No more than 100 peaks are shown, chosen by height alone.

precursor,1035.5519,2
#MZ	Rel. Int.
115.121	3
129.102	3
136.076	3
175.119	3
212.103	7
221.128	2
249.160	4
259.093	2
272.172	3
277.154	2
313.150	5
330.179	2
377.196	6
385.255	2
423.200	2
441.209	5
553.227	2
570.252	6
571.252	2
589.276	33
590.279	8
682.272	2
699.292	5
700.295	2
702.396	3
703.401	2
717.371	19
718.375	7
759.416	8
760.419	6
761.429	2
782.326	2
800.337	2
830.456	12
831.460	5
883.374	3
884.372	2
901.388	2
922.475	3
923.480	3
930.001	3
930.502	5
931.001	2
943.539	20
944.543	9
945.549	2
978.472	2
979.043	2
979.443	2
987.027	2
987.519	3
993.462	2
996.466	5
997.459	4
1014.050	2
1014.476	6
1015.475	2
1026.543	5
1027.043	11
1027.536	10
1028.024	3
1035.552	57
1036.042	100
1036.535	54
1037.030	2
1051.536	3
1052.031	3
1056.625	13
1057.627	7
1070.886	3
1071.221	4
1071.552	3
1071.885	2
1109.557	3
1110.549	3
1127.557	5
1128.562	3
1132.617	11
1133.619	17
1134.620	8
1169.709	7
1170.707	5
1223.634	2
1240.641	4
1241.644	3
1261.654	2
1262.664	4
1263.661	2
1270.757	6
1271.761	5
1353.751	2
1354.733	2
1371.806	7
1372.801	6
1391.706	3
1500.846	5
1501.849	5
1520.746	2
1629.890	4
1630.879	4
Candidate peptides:
1. PNTQEETTLILLKPDCVR 99%
Chemical formula: C89H152N24O30S
Bond coverage: 15 of 17
Source protein: nucleoside-diphosphate kinase (Amuc_1580, B2ULL3)
Protein's organism: Akkermansia muciniphila
Precursor neutral mass: 2069.089 Da
Assignments:
- y1, 175.12
- b2, 212.10
- EE internal, 259.09
- b3, 313.15
- y3, 377.20
- b4-18, 423.20
- b4, 441.21
- b5-17, 553.23
- b5, 570.25
- b5 iso1, 571.25
- y5, 589.28
- y5 iso1, 590.28
- b6-17, 682.27
- b6, 699.29
- b6 iso1, 700.30
- y6, 717.37
- y6 iso1, 718.38
- b7-18, 782.33
- b7, 800.34
- y7, 830.46
- y7 iso1, 831.46
- b8-18, 883.37
- b8-18 iso1, 884.37
- b8, 901.39
- y16^2, 930.00
- y16^2 iso1, 930.50
- y16^2 iso2, 931.00
- y8, 943.54
- y8 iso1, 944.54
- y8 iso2, 945.55
- y17^2, 987.03
- b9-18, 996.47
- b9, 1014.48
- b9 iso1, 1015.48
- precursor-18^2, 1026.54
- precursor-17^2, 1027.04
- precursor-17^2 iso1, 1027.54
- precursor^2, 1035.55
- y9, 1056.63
- y9 iso1, 1057.63
- b10-18, 1109.56
- b10, 1127.56
- b10 iso1, 1128.56
- y10, 1169.71
- y10 iso1, 1170.71
- b11, 1240.64
- b11 iso1, 1241.64
- y11, 1270.76
- y11 iso1, 1271.76
- y12, 1371.81
- y12 iso1, 1372.80
- y13, 1500.85
- y13 iso1, 1501.85
- y14, 1629.89

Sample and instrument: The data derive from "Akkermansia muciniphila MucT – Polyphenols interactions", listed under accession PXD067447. In terms of species, the sample is from Akkermansia muciniphila ATCC BAA-835. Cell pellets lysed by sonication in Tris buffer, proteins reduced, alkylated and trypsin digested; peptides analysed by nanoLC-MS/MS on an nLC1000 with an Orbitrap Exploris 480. The sample: strain: MucT (ATCC BAA-835); material: cells; medium: basal medium; treatment: vehicle control; time: 21 h. Digestion was done with trypsin. Acquired on Orbitrap Exploris 480 with HCD.